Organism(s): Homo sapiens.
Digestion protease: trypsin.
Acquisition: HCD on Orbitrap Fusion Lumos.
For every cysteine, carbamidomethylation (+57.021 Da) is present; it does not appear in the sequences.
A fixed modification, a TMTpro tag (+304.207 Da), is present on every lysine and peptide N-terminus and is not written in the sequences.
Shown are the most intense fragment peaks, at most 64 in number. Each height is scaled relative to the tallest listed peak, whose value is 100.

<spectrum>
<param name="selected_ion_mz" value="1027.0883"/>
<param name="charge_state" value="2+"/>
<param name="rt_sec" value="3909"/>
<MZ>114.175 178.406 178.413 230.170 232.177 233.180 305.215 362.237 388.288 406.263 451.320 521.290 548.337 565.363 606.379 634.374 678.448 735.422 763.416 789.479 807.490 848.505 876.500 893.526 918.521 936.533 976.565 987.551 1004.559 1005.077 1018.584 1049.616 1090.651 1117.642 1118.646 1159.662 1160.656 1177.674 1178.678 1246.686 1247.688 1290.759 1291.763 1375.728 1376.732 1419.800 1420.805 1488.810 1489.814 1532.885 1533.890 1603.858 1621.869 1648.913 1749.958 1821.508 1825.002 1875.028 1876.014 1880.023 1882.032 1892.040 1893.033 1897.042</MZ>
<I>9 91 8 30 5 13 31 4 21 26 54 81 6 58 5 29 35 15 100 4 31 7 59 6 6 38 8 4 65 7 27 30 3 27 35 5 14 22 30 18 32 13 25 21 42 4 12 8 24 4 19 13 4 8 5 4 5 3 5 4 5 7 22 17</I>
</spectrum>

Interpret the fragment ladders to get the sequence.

From precursor m/z 1027.0883 and charge 2+, the neutral mass comes to 2052.162 Da.

The y ions, taken from the C-terminus, build up from water plus a proton (19.018):
y1 451.320: +432.302 = K(+304.21)
y2 565.363: +114.043 = N
y3 678.448: +113.085 = L/I
y4 807.490: +129.042 = E
y5 936.533: +129.043 = E
y6 1049.616: +113.083 = L/I
y7 1177.674: +128.058 = Q
y8 1290.759: +113.085 = L/I
y9 1419.800: +129.041 = E
y10 1532.885: +113.085 = L/I
Whole peptide (MH+) minus the last y ion: 520.28 = a mass that would fit D + T, or E + S, after taking off the terminal +304.21

The b series is read from the N-terminus and starts from a proton (1.007):
b1 406.263: +405.256 = T with the terminal +304.21
b2 521.290: +115.027 = D
b3 634.374: +113.084 = L/I
b4 763.416: +129.042 = E
b5 876.500: +113.084 = L/I
b6 1004.559: +128.059 = Q
b7 1117.642: +113.083 = L/I
b8 1246.686: +129.044 = E
b9 1375.728: +129.042 = E
b10 1488.810: +113.082 = L/I
Last b ion to whole peptide (MH+, less water): 546.35 = a mass that would fit K(+304.21) + N

With a calculated mass of 2052.160 Da, TDLEIQIEELNK is the matched peptide. The masses do not tell L from I, so that choice is not read from the ladders.

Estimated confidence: firm, 99%
Ion assignments: 763.416 b4; 521.290 b2; 1004.559 b6; 876.500 b5; 565.363 y2; 451.320 y1; 936.533 y5; 678.448 y3; 1118.646 b7 iso1; 305.215 whole tag; 807.490 y4; 1049.616 y6; 1178.678 y7 iso1; 634.374 b3; 1117.642 b7; 1018.584 precursor-17^2; 406.263 b1; 1177.674 y7; 1375.728 b9; 1246.686 b8; 735.422 a4; 1160.656 y7-17; 1290.759 y8; 976.565 a6; 1488.810 b10; 848.505 a5; 548.337 y2-17; 918.521 y5-18; 606.379 a3; 1159.662 y7-18; 1419.800 y9; 789.479 y4-18; 1532.885 y10